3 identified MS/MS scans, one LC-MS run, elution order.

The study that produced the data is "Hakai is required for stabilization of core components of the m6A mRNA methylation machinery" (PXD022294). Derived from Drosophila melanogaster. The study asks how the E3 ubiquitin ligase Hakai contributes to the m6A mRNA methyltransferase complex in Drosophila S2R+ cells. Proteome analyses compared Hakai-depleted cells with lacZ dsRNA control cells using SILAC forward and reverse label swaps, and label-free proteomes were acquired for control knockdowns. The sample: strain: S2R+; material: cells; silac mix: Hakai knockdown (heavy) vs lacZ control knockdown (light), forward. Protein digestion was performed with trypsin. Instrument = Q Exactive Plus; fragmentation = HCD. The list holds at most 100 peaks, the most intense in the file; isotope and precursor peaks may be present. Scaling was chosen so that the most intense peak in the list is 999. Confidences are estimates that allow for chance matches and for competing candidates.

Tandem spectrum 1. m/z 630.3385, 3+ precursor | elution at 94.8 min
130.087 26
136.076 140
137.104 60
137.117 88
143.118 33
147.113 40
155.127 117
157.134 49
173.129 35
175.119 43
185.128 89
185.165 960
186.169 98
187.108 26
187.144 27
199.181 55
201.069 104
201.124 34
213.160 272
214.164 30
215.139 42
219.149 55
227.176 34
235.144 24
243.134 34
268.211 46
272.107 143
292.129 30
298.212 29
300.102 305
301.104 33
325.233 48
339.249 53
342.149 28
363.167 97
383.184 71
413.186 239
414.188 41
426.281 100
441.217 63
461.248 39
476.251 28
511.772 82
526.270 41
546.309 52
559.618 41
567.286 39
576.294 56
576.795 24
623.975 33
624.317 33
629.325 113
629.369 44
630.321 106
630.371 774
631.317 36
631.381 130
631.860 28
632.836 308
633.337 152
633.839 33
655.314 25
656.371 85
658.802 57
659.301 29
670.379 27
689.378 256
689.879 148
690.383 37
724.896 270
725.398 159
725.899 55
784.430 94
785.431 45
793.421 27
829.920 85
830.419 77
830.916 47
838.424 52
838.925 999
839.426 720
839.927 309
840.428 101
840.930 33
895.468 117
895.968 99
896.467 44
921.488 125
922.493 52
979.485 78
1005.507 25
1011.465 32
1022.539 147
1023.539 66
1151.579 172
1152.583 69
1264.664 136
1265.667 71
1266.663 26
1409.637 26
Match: VIC(nem)AILETHQTETGIK(+8) - 0.99
Mods: N-ethylmaleimide on C3 and a heavy SILAC label on K16; Chemical formula: C76[13C]6H137N19[15N]2O27S; Precursor mass error: +4.3 ppm; Bond coverage: 14 of 15; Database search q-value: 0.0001; Source protein: serine--tRNA ligase (SerRS, Q9VQL1); Neutral mass: 1887.994 Da
Marked peaks: 137.12 is y(1)-H2O | 155.13 is y(1) | 157.13 is internal AI-CO | 185.13 is internal AI | 185.17 is a(2) | 186.17 is a(2) M+1 | 199.18 is internal IL-CO | 213.16 is b(2) | 214.16 is b(2) M+1 | 215.14 is internal LE-CO | 227.18 is internal IL | 243.13 is internal LE | 268.21 is y(2) | 272.11 is internal C(nem)A-CO | 298.21 is internal AIL | 300.10 is internal C(nem)A | 301.10 is internal C(nem)A M+1 | 325.23 is y(3) | 342.15 is internal IC(nem) | 413.19 is internal IC(nem)A | 414.19 is internal IC(nem)A M+1 | 426.28 is y(4) | 441.22 is b(3) | 461.25 is y(8)²⁺ | 511.77 is y(9)²⁺ | 526.27 is internal IC(nem)AI | 559.62 is y(14)³⁺ | 567.29 is y(10)-H2O²⁺ | 576.29 is y(10)²⁺ | 576.80 is y(10)²⁺ M+1 | 632.84 is y(11)²⁺ | 633.34 is y(11)²⁺ M+1 | 633.84 is y(11)²⁺ M+2 | 656.37 is y(6) | 689.38 is y(12)²⁺ | 689.88 is y(12)²⁺ M+1 | 690.38 is y(12)²⁺ M+2 | 724.90 is y(13)²⁺ | 725.40 is y(13)²⁺ M+1 | 725.90 is y(13)²⁺ M+2 | 784.43 is y(7) | 785.43 is y(7) M+1 | 829.92 is y(14)-H2O²⁺ | 830.42 is y(14)-H2O²⁺ M+1 | 830.92 is y(14)-H2O²⁺ M+2 | 838.93 is y(14)²⁺ | 839.43 is y(14)²⁺ M+1 | 839.93 is y(14)²⁺ M+2 | 840.43 is y(14)²⁺ M+3 | 895.47 is y(15)²⁺ | 895.97 is y(15)²⁺ M+1 | 896.47 is y(15)²⁺ M+2 | 921.49 is y(8) | 922.49 is y(8) M+1 | 1005.51 is y(9)-NH3 | 1022.54 is y(9) | 1023.54 is y(9) M+1 | 1151.58 is y(10) | 1152.58 is y(10) M+1 | 1264.66 is y(11) | 1265.67 is y(11) M+1 | 1266.66 is y(11) M+2

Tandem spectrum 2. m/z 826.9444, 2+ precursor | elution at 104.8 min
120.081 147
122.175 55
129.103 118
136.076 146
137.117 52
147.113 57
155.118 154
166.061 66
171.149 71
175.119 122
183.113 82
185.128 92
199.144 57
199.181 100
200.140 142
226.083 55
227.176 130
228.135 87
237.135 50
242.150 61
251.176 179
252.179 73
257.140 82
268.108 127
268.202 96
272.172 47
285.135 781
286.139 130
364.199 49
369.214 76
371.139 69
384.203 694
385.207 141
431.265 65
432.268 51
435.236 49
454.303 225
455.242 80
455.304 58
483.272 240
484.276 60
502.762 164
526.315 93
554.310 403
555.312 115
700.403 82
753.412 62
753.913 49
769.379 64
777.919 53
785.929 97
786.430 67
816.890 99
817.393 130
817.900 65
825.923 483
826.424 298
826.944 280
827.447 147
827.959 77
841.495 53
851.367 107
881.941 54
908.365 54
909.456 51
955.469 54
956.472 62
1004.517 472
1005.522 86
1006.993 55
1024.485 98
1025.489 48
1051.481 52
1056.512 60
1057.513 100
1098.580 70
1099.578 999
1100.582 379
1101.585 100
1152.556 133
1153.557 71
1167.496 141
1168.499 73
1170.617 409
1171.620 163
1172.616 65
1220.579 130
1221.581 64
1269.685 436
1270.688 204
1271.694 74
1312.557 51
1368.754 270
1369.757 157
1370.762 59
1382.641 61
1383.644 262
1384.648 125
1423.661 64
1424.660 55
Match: FHVVAPGEAATQFLR(+10) - 0.99
Mods: a heavy SILAC label on R15; Chemical formula: C70[13C]6H115N17[15N]4O20; Precursor mass error: +2.0 ppm; Bond coverage: 6 of 14; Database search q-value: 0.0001; Source protein: beta-N-acetylhexosaminidase (Hexo2, Q9W3C4); Neutral mass: 1651.874 Da
Marked peaks: 120.08 is imm F | 171.15 is internal VV-CO | 185.13 is y(1) | 199.14 is internal VV | 237.14 is internal HV | 257.14 is a(2) | 285.14 is b(2) | 286.14 is b(2) M+1 | 384.20 is b(3) | 385.21 is b(3) M+1 | 483.27 is b(4) | 484.28 is b(4) M+1 | 526.32 is a(5) | 554.31 is b(5) | 555.31 is b(5) M+1 | 753.41 is y(14)²⁺ | 753.91 is y(14)²⁺ M+1 | 826.94 is precursor²⁺ | 827.45 is precursor²⁺ M+1 | 1099.58 is y(10) | 1100.58 is y(10) M+1 | 1101.59 is y(10) M+2 | 1170.62 is y(11) | 1171.62 is y(11) M+1 | 1172.62 is y(11) M+2 | 1269.69 is y(12) | 1270.69 is y(12) M+1 | 1271.69 is y(12) M+2 | 1368.75 is y(13) | 1369.76 is y(13) M+1 | 1370.76 is y(13) M+2

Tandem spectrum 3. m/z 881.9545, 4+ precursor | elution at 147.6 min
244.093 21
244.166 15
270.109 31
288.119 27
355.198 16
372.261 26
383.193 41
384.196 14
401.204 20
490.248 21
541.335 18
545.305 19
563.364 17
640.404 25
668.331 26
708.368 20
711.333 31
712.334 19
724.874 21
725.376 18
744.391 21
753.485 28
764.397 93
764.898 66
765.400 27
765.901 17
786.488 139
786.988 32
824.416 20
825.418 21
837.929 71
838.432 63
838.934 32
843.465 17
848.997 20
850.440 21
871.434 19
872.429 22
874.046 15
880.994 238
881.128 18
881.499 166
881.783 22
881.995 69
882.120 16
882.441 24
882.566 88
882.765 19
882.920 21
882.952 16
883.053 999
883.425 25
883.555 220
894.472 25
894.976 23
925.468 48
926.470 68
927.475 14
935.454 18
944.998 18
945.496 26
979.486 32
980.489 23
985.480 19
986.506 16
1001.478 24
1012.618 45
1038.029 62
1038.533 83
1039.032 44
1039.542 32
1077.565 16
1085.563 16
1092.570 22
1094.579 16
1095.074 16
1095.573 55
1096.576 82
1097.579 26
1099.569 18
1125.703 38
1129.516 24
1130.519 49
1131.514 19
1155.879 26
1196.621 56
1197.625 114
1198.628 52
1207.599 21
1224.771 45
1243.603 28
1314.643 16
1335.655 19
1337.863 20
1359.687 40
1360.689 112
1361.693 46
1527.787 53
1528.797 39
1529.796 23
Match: SLHLSSPQELDQLGETLFPAM(ox)INAAVAEGDPKK via the M+2 peak - 0.99
Mods: oxidation on M21; Chemical formula: C154H248N40O52S; Bond coverage: 15 of 32; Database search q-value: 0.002; Source protein: asparaginase (CG-6428, Q9W4N6); Neutral mass: 3523.789 Da (M+2 peak)
Marked peaks: 270.11 is internal GDP | 288.12 is internal GET | 372.26 is y(3) | 401.20 is internal LGET | 490.25 is b(9)²⁺ | 668.33 is b(12)²⁺ | 711.33 is internal PQELDQ | 712.33 is internal PQELDQ M+1 | 724.87 is b(13)²⁺ | 725.38 is b(13)²⁺ M+1 | 744.39 is y(7) | 764.40 is y(15)²⁺ | 764.90 is y(15)²⁺ M+1 | 765.40 is y(15)²⁺ M+2 | 765.90 is y(15)²⁺ M+3 | 837.93 is y(16)²⁺ | 838.43 is y(16)²⁺ M+1 | 838.93 is y(16)²⁺ M+2 | 843.47 is y(8) | 850.44 is b(8) | 894.47 is y(17)²⁺ | 894.98 is y(17)²⁺ M+1 | 945.00 is y(18)²⁺ | 945.50 is y(18)²⁺ M+1 | 979.49 is b(9) | 980.49 is b(9) M+1 | 1038.03 is y(20)²⁺ | 1038.53 is y(20)²⁺ M+1 | 1039.03 is y(20)²⁺ M+2 | 1039.54 is y(20)²⁺ M+3 | 1085.56 is y(21)-H2O²⁺ | 1092.57 is b(10) | 1094.58 is y(21)²⁺ | 1095.07 is y(21)²⁺ M+1 | 1095.57 is y(21)²⁺ M+2 | 1099.57 is y(11) | 1207.60 is b(11) | 1335.66 is b(12) | 1359.69 is y(13) | 1360.69 is y(13) M+1 | 1361.69 is y(13) M+2 | 1527.79 is y(15) | 1528.80 is y(15) M+1 | 1529.80 is y(15) M+2